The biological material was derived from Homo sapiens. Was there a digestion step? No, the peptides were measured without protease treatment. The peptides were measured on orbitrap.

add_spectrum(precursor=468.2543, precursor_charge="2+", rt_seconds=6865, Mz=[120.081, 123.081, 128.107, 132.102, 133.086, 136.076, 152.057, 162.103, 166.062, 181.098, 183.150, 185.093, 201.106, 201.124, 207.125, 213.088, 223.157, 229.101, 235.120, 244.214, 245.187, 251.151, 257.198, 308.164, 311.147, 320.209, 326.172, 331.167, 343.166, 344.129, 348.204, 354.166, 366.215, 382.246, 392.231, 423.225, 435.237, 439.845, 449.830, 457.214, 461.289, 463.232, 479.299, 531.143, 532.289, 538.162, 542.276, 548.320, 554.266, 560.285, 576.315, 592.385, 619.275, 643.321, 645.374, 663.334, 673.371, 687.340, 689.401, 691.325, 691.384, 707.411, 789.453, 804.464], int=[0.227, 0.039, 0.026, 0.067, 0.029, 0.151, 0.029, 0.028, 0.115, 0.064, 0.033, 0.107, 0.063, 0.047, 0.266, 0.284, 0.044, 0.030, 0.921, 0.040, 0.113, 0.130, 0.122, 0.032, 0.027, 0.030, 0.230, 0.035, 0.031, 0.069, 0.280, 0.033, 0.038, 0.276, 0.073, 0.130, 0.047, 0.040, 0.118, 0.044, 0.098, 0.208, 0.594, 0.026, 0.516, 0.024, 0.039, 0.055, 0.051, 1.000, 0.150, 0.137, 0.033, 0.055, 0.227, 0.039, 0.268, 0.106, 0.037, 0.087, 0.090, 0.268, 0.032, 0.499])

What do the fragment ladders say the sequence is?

For precursor m/z 468.2543 and charge 2+: neutral mass 934.494 Da.

For the y series, read from the C-terminus and start from water plus a proton (19.018):
y1 132.102: +113.084 = L/I
y2 245.187: +113.085 = L/I
y3 382.246: +137.059 = H
y4 479.299: +97.053 = P
y5 592.385: +113.086 = L/I
y6 707.411: +115.026 = D
y7 804.464: +97.053 = P
Between the last y ion and the whole peptide (MH+): 131.04 = M

b ladder, read from the N-terminal end, beginning with a proton (1.007):
b2 229.101: +228.094 = tentatively D + L/I, or E + V, or M + P, or N + N, order unknown
b3 344.129: +115.028 = D
b4 457.214: +113.085 = L/I
b5 554.266: +97.052 = P
b6 691.325: +137.059 = H
Difference between MH+ less water and the last b ion: 226.17 = a gap consistent with L/I + L/I

Peptide matched to the spectrum: MPDLPHLL, computed mass 934.495 Da. The steps do not tell L from I, so the letters chosen there are not shown by the ladders.

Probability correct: 0.99
Identified fragments: int PDLPH = 560.29, y4 = 479.30, y7 = 804.46, int LPH = 348.20, y3 = 382.25, y6 = 707.41, int PDLPHL = 673.37, int PDL = 326.17, int DLPH = 463.23, y5 = 592.39, int PDLP = 423.23, y2 = 245.19, y4-18 = 461.29, b6 = 691.33, b3 = 344.13, y1 = 132.10, a2 = 201.11, b5 = 554.27, b4 = 457.21, a6 = 663.33, y6-18 = 689.40, b2 = 229.10